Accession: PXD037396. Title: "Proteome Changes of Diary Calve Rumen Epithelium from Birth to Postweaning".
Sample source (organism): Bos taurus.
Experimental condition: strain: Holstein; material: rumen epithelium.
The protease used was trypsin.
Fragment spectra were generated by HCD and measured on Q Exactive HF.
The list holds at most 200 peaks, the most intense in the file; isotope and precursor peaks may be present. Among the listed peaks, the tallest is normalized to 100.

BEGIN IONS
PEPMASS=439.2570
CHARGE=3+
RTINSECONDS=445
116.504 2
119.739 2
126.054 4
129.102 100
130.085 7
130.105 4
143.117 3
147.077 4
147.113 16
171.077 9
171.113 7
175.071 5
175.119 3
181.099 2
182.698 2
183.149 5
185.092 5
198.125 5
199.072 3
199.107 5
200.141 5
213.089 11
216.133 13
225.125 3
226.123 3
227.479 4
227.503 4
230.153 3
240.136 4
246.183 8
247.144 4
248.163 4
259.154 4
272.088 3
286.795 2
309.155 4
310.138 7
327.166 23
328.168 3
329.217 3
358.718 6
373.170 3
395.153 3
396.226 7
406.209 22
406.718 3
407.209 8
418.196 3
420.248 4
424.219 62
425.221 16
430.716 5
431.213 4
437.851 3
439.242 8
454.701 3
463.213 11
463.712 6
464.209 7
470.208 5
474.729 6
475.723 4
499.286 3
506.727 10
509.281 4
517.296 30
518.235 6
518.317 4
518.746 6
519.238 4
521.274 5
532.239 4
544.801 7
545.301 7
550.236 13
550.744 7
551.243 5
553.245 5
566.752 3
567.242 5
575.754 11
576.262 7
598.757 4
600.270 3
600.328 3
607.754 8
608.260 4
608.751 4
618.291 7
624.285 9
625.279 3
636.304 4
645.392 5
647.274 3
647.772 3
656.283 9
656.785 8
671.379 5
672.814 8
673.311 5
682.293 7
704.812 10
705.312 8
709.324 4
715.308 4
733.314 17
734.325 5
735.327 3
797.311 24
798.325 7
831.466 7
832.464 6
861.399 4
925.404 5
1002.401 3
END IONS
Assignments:
y1	147.113
y2	248.163
y4	420.248
y5	517.296
y5^2	259.154
y6	645.392
y7^2	358.718
y8	831.466
y10^2	509.281
y11^2	544.801
b6	600.328
b7	671.379
b10^2	499.286
y1-H2O	129.102
y1-NH3	130.085
y2-H2O	230.153
y1-H2O+i	130.105
y11^2+i	545.301
y8+i	832.464
Peptide matches:
1. KVASVDAKPTATK (probable)
Formula: C57H102N16O19
Theoretical neutral mass: 1314.7507 Da
Mass error: -1.2 ppm
Bond coverage: 10 of 12
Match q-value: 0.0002
Source protein: Histone H1.1 (H1-1, G3N131)
Taxon: Bos taurus